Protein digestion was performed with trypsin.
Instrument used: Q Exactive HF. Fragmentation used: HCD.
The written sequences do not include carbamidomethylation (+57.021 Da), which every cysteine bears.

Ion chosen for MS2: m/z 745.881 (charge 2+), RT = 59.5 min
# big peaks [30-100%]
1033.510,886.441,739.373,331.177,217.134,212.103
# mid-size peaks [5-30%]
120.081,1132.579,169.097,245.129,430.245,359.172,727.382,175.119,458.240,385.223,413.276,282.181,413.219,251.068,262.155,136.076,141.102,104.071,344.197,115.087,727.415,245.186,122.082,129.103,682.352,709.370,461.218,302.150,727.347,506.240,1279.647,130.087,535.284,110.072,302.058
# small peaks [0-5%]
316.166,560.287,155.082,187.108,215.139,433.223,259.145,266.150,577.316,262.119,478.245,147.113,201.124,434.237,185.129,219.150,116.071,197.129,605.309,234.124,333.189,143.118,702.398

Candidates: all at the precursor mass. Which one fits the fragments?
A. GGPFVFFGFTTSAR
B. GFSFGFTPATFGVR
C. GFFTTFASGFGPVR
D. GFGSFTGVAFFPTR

The answer is A.

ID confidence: 0.99
Fragment assignments: 120.081 [Imm-F] | 155.082 [int(GP)] | 175.119 [y1] | 212.103 [b3] | 217.134 [int(PF-CO)] | 245.129 [int(PF)] | 302.150 [int(GPF)] | 331.177 [a4] | 333.189 [y3] | 344.197 [int(PFV)] | 359.172 [b4] | 430.245 [a5] | 434.237 [y4] | 458.240 [b5] | 535.284 [y5] | 577.316 [a6] | 605.309 [b6] | 682.352 [y6] | 739.373 [y7] | 886.441 [y8] | 1033.510 [y9] | 1132.579 [y10] | 1279.647 [y11]